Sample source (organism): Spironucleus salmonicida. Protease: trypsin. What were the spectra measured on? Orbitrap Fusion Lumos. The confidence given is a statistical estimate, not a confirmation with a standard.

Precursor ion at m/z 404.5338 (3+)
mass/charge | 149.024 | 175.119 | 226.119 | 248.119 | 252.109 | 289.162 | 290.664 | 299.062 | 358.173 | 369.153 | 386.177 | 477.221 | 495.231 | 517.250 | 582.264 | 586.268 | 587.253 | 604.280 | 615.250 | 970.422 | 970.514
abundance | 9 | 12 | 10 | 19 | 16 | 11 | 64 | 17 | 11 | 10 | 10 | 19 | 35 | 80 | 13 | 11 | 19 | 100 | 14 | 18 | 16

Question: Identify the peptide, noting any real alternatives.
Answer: HNKDISNNNR (confidence 0.99)

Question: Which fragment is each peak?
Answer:
- 175.119: y(1)
- 248.119: b(4) 2+
- 252.109: b(2)
- 289.162: y(2)
- 358.173: internal NKD
- 386.177: y(3)-NH3
- 477.221: b(4)-H2O
- 495.231: b(4)
- 517.250: y(4)
- 586.268: y(5)-H2O
- 587.253: y(5)-NH3
- 604.280: y(5)

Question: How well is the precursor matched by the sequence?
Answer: The calculated m/z equals 404.5340; accordingly, the error equals -0.6 ppm.

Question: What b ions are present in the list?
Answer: b2 and b4.

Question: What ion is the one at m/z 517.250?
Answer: The peak at m/z 517.250 comes from y(4), that is, the last 4 residues (NNNR), charge 1+.